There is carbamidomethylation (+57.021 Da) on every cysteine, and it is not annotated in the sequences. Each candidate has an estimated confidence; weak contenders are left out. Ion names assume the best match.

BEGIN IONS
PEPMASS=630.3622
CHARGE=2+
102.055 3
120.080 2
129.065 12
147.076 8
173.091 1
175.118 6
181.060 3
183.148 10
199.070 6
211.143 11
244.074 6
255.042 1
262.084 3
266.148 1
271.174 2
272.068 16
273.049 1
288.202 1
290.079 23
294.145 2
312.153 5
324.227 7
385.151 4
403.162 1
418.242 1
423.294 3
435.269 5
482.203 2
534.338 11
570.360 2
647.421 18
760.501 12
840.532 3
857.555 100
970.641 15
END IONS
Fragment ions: y1 +R 175.118, y2 +L 288.202, y3 +F 435.269, y4 +V 534.338, y5 +I 647.421, y6 +L 760.501, y7 +P 857.555, y8 +L 970.641, b2 +EC 290.079, b3 +L 403.162, y2-NH3 271.174, y3-NH3 418.242, y7-NH3 840.532, b2-H2O 272.068, b3-H2O 385.151, b4-H2O 482.203, a1 102.055, a2 262.084, int. LP-CO 183.148, int. LP 211.143, int. LPL 324.227, int. PLIV 423.294, int. PLIVF 570.360, Imm-F 120.080
Top hit: ECLPLIVFLR [0.99]
Modifications: only the fixed ones | Elemental formula: C59H98N14O14S | Error: -0.7 ppm | Bond coverage: 8 of 9 | Stretches of unproven order: E1-C2

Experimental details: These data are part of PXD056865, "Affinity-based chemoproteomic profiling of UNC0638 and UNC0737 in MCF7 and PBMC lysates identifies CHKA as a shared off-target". Sample: Homo sapiens. Recorded for this sample: strain: peripheral blood mononuclear cells; material: whole cell lysate; extract: affinity pull-down on immobilised UNC0965 (biotinylated UNC0638). Proteolysis was carried out with trypsin. Acquisition instrument: Q Exactive. The peak lists were processed by MaxQuant, which moves fragments of known charge to their 1+ m/z.